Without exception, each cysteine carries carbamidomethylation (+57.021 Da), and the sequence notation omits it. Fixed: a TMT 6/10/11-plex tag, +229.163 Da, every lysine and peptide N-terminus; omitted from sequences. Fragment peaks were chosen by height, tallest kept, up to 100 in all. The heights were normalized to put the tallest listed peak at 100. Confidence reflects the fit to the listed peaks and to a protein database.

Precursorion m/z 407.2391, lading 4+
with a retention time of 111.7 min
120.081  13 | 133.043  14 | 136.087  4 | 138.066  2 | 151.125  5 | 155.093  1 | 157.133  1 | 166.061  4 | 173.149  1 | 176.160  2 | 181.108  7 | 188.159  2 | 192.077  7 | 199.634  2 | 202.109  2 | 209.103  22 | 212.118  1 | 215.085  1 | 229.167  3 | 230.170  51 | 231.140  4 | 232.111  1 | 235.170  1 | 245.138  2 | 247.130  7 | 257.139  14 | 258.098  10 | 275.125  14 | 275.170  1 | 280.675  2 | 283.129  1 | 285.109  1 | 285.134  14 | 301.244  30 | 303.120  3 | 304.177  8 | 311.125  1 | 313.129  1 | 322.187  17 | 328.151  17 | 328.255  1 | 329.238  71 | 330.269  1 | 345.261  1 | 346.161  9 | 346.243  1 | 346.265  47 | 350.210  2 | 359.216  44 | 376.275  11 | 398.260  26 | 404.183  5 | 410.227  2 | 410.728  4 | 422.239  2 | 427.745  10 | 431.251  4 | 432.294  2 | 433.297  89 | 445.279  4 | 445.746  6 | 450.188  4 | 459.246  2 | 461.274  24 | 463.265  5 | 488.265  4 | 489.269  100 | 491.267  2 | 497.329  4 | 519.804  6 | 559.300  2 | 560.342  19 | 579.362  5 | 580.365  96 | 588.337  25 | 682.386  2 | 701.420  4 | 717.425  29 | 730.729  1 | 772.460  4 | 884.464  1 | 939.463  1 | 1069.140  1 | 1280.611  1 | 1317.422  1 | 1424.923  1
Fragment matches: F immonium at 120.081; C(cam) immonium at 133.043; AH-CO internal at 181.108; AH internal at 209.103; intact tag at 230.170; HH-CO internal at 247.130; HF-CO internal at 257.139; HH internal at 275.125; HF internal at 285.134; a_1 at 301.244; LAH internal at 322.187; b_1 at 329.238; AHH internal at 346.161; y_4^2+ at 359.216; y_1 at 376.275; y_5^2+ at 427.745; y_2 at 433.297; LAHH internal at 459.246; a_2 at 461.274; y_6^2+ at 463.265; b_2 at 489.269; y_7^2+ at 519.804; a_3 at 560.342; y_3 at 580.365; b_3 at 588.337; b_4 at 701.420; y_4 at 717.425; b_5 at 772.460
Sequence: VCVLAHHFGK
Assignment confidence: 99%
Other candidates: -
Modifications: only the fixed ones | Elemental formula: C69[13C]8H122N18[15N]2O16S | Calculated monoisotopic mass: 1624.9277 Da | Intensity explained: 76% | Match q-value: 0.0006 | Organism: Homo sapiens | Observed mass: 1624.927 Da | Peptide ends: one end was not made by the enzyme | Residues whose order the peaks leave open: none

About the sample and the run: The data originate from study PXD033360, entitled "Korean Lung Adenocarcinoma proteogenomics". Sampled organism(s): Homo sapiens. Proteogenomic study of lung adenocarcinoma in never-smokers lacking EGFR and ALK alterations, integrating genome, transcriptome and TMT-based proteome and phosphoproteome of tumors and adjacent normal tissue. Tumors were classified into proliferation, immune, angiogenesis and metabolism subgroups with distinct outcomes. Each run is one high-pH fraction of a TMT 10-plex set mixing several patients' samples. The sample: material: lung tissue; clinical group: never-smoker lung adenocarcinoma without EGFR or ALK alteration; extract: tryptic peptides, high-pH reversed-phase fraction, global proteome; fraction: 4. Peptides were generated by digestion with trypsin. Mass spectrometer Q Exactive, fragmentation HCD.